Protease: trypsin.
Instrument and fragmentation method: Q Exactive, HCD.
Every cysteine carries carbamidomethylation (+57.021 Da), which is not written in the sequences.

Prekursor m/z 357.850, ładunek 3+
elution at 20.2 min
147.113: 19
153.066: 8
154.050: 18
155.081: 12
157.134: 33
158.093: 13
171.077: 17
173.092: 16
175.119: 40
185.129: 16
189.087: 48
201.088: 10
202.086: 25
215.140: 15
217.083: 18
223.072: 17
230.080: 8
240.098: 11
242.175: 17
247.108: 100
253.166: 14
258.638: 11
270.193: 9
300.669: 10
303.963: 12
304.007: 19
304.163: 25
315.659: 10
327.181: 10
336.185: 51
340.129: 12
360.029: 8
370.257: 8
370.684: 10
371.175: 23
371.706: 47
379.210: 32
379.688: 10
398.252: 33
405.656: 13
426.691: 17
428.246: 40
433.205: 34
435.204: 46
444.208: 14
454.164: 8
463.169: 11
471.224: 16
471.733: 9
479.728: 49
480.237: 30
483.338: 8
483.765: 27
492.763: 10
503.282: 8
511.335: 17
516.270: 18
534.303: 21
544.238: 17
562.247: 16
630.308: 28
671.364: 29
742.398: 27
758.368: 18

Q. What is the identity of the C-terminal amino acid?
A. R (arginine).

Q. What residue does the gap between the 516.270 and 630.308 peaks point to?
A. A difference of 114.038 is observed; it matches asparagine (N), residue mass 114.043.

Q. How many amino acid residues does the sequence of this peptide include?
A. It has 9 residues.

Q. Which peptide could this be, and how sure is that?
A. LAEQNHGFR
P(correct): 0.99
Not ruled out: none found

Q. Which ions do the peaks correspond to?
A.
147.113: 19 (?)
153.066: 8 (?)
154.050: 18 (?)
155.081: 12 (?)
157.134: 33 (a2)
158.093: 13 (y1-NH3)
171.077: 17 (?)
173.092: 16 (?)
175.119: 40 (y1)
185.129: 16 (b2)
189.087: 48 (?)
201.088: 10 (?)
202.086: 25 (?)
215.140: 15 (?)
217.083: 18 (?)
223.072: 17 (?)
230.080: 8 (?)
240.098: 11 (?)
242.175: 17 (?)
247.108: 100 (?)
253.166: 14 (?)
258.638: 11 (y4++)
270.193: 9 (?)
300.669: 10 (?)
303.963: 12 (?)
304.007: 19 (?)
304.163: 25 (?)
315.659: 10 (y5++)
327.181: 10 (?)
336.185: 51 (?)
340.129: 12 (?)
360.029: 8 (?)
370.257: 8 (?)
370.684: 10 (?)
371.175: 23 (y6-NH3++)
371.706: 47 (?)
379.210: 32 (y3)
379.688: 10 (y6++)
398.252: 33 (?)
405.656: 13 (?)
426.691: 17 (?)
428.246: 40 (?)
433.205: 34 (?)
435.204: 46 (y7-H2O++)
444.208: 14 (y7++)
454.164: 8 (?)
463.169: 11 (?)
471.224: 16 (?)
471.733: 9 (?)
479.728: 49 (y8++)
480.237: 30 (?)
483.338: 8 (?)
483.765: 27 (?)
492.763: 10 (?)
503.282: 8 (?)
511.335: 17 (?)
516.270: 18 (y4)
534.303: 21 (?)
544.238: 17 (?)
562.247: 16 (?)
630.308: 28 (y5)
671.364: 29 (?)
742.398: 27 (?)
758.368: 18 (y6)

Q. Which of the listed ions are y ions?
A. y1, y3, y4, y5, y6, y7 and y8.